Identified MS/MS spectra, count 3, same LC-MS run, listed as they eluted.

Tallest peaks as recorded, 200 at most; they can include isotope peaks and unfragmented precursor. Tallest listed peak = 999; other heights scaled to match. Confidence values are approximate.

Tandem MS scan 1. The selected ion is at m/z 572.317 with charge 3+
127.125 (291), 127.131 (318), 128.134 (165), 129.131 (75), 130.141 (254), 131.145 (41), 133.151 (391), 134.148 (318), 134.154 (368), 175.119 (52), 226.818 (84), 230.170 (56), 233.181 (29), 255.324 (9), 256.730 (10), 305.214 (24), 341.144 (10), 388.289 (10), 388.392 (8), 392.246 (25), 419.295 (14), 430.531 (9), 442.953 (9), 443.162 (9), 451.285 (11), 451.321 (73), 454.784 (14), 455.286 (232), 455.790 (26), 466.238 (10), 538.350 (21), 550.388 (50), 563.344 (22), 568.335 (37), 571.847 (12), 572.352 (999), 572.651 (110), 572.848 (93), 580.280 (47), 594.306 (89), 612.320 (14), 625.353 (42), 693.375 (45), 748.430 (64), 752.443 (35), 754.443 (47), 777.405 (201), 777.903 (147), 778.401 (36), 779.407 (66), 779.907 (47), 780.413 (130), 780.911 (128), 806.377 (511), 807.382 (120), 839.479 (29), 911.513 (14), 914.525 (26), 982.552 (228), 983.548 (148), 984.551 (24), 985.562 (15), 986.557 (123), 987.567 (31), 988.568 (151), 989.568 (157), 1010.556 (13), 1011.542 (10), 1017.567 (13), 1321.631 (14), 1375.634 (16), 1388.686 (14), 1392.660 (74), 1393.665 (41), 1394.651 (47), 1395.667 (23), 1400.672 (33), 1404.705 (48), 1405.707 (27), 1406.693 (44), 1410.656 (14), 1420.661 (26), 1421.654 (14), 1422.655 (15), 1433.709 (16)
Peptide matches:
#1 (+304.21)-GK(+304.21)DPENYQR (85%)
Fragment assignments: y1 175.119, y3 466.238, y4 580.280, y6 806.377, b3^2 455.286, b5^2 568.335, b6^2 625.353, int. PEN 341.144, intact tag 305.214, tag reporter 127.125, tag reporter 127.131, tag reporter 128.134, tag reporter 129.131, tag reporter 130.141, tag reporter 131.145, tag reporter 133.151, tag reporter 134.148, tag reporter 134.154, b3^2 13C 455.790, y6 13C 807.382

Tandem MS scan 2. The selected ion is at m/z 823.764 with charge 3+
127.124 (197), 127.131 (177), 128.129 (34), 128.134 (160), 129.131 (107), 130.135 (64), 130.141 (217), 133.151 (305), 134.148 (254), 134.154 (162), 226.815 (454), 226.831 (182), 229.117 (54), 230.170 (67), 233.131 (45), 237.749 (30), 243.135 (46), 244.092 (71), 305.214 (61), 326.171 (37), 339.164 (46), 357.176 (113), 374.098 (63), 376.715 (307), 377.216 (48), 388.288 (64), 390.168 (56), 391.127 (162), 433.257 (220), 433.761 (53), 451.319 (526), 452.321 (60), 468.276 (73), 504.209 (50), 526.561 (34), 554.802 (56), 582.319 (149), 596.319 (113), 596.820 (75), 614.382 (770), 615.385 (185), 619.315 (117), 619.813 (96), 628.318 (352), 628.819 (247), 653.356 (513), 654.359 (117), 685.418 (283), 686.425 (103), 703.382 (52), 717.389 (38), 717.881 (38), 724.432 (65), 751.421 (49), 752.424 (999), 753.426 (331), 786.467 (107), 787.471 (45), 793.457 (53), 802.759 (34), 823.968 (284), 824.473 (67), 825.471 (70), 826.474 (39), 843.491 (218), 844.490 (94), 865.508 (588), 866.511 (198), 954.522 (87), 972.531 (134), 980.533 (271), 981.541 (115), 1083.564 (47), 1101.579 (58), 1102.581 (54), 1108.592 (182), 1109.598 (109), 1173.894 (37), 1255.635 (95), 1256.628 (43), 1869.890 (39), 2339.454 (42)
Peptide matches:
#1 (+304.21)-YNAVIDQM(+15.99)LEEGTAYK(+304.21) (99%)
Fragment assignments: y1 451.319, y2 614.382, y3 685.418, y4 786.467, y5 843.491, y6 972.531, y7 1101.579, b1 468.276, b2 582.319, b3 653.356, b4 752.424, b5 865.508, b6 980.533, b7 1108.592, b8 1255.635, y5-18 825.471, y6-18 954.522, y7-18 1083.564, a4 724.432, int. ID 229.117, int. LE 243.135, int. DQ 244.092, int. IDQ 357.176, int. M(+15.99)LE 390.168, int. DQM(+15.99) 391.127, int. IDQM(+15.99) 504.209, intact tag 305.214, tag reporter 127.124, tag reporter 127.131, tag reporter 128.129, tag reporter 128.134, tag reporter 129.131, tag reporter 130.135, tag reporter 130.141, tag reporter 133.151, tag reporter 134.148, tag reporter 134.154, y1 13C 452.321, y2 13C 615.385, b3 13C 654.359, y3 13C 686.425, b4 13C 753.426, y4 13C 787.471, y5-18 13C 826.474, y5 13C 844.490, b5 13C 866.511, b6 13C 981.541, y7 13C 1102.581, b7 13C 1109.598, b8 13C 1256.628

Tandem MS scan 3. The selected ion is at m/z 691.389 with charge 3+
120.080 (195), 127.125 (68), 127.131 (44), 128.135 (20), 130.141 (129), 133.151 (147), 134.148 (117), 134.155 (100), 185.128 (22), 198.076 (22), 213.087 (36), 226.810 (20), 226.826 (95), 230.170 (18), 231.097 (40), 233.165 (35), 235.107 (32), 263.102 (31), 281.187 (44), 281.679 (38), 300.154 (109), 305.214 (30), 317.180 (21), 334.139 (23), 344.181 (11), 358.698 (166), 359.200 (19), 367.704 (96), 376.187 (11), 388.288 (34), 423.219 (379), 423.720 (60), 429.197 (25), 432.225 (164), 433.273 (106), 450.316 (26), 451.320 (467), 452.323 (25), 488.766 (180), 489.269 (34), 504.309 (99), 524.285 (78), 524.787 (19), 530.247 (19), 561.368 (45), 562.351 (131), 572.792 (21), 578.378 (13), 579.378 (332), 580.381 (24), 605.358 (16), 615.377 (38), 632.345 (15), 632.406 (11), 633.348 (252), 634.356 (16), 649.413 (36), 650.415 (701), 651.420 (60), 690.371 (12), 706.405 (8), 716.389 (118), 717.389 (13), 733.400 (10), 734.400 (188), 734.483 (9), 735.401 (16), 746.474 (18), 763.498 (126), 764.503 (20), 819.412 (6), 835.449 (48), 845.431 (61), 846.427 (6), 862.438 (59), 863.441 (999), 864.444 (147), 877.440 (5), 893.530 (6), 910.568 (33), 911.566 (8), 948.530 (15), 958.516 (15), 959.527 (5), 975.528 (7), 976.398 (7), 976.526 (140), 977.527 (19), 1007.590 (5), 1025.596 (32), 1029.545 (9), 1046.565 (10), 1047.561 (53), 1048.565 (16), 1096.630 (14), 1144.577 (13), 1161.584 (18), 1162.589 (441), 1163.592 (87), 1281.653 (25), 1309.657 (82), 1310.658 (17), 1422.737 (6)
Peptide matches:
#1 (+304.21)-QAETEIADFIAQK(+304.21) (99%)
Fragment assignments: y1 451.320, y2 579.378, y3 650.415, y4 763.498, y5 910.568, y6 1025.596, y7 1096.630, y8^2 605.358, b1 433.273, b2 504.309, b3 633.348, b4 734.400, b5 863.441, b6 976.526, b7 1047.561, b8 1162.589, b9 1309.657, b10 1422.737, y2-18 561.368, y2-17 562.351, y2-17^2 281.679, y3-18 632.406, y4-17 746.474, y6-18 1007.590, b4-18 716.389, b5-18 845.431, b6-18 958.516, b7-18 1029.545, b8-18 1144.577, a4 706.405, a5 835.449, a6 948.530, int. IA 185.128, int. ET-18 213.087, int. ET 231.097, int. DF-28 235.107, int. DF 263.102, int. IAD 300.154, int. ADF 334.139, int. TEI 344.181, int. DFI 376.187, int. EIAD 429.197, imm F 120.080, intact tag 305.214, tag reporter 127.125, tag reporter 127.131, tag reporter 128.135, tag reporter 130.141, tag reporter 133.151, tag reporter 134.148, tag reporter 134.155, y1 13C 452.323, y2 13C 580.381, b3 13C 634.356, y3 13C 651.420, b4-18 13C 717.389, b4 13C 735.401, y4 13C 764.503, b5-18 13C 846.427, b5 13C 864.444, y5 13C 911.566, b6-18 13C 959.527, b6 13C 977.527, b7 13C 1048.565, b8 13C 1163.592, b9 13C 1310.658

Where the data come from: The digesting enzyme was trypsin. Instrument used: Orbitrap Fusion Lumos.